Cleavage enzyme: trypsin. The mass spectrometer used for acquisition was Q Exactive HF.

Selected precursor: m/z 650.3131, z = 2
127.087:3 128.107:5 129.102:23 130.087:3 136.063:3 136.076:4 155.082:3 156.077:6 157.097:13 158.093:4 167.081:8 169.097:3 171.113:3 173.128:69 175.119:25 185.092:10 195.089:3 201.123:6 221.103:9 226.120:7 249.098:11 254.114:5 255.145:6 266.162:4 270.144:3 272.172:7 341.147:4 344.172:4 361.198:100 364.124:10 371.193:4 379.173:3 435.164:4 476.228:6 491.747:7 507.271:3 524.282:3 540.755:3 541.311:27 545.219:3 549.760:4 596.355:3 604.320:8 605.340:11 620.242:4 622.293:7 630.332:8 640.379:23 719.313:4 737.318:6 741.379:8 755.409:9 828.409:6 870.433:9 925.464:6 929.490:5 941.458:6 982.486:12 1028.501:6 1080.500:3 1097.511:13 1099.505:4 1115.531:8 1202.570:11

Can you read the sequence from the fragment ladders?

The precursor, m/z 650.3131 with charge state 2+, has neutral mass 1298.612 Da.

y ions read from the C-terminal end; the starting point is water plus a proton (19.018):
y1 175.119: +156.101 = R
y2 272.172: +97.053 = P
y? 541.311: +269.139 = a gap, left open
y? 640.379: +99.068 = V
y? 755.409: +115.030 = D
y? 870.433: +115.024 = D
y? 1028.501: +158.068 = a gap consistent with A + S, or G + T
y? 1115.531: +87.030 = S
y? 1202.570: +87.039 = S
Final y -> MH+: 97.05 = P

b ladder, starting at 1.007 for a proton, read from the N-terminus:
b2 185.092: +184.085 = a gap consistent with P + S
b? 545.219: +360.127 = a gap, left open

These singly charged ions give only part of the sequence: PSS<158.068>DDV<269.139>PR.

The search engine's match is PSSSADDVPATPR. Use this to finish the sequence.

- SA: calculated 158.069, observed 158.068
- PAT: calculated 269.138, observed 269.139
The peptide's calculated mass is 1298.610 Da.

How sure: almost certain
Peak annotations:
175.119 y1
272.172 y2
541.311 y5
640.379 y6
755.409 y7
870.433 y8
1028.501 y10
1115.531 y11
1202.570 y12
185.092 b2
545.219 b6
158.093 y1-NH3
255.145 y2-NH3
524.282 y5-NH3
549.760 y11-NH3^2+
167.081 b2-H2O
254.114 b3-H2O
341.147 b4-H2O
157.097 a2
270.144 internal PAT